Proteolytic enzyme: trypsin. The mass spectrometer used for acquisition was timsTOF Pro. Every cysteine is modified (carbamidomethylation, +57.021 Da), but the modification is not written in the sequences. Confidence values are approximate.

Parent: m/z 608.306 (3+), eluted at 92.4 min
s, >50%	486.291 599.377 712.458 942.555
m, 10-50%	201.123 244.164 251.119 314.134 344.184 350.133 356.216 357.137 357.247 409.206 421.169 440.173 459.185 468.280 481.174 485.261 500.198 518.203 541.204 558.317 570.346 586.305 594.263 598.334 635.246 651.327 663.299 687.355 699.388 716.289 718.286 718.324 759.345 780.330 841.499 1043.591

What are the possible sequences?
DLMFSDATTELIELPK
How sure: confident
Next best: none in contention

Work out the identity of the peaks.
201.123 -> a2, 244.164 -> y2, 350.133 -> int. FSD, 356.216 -> int. ELI, 357.247 -> y3, 421.169 -> int. FSDA, 468.280 -> y4-H2O, 481.174 -> int. MFSD, 485.261 -> int. ELIE, 486.291 -> y4, 594.263 -> b5, 599.377 -> y5, 712.458 -> y6, 780.330 -> b7, 841.499 -> y7, 942.555 -> y8, 1043.591 -> y9

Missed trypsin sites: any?
No site was missed.

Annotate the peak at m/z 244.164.
m/z 244.164: y2, the last 2 residues (PK), charge 1+.

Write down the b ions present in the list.
b5 and b7.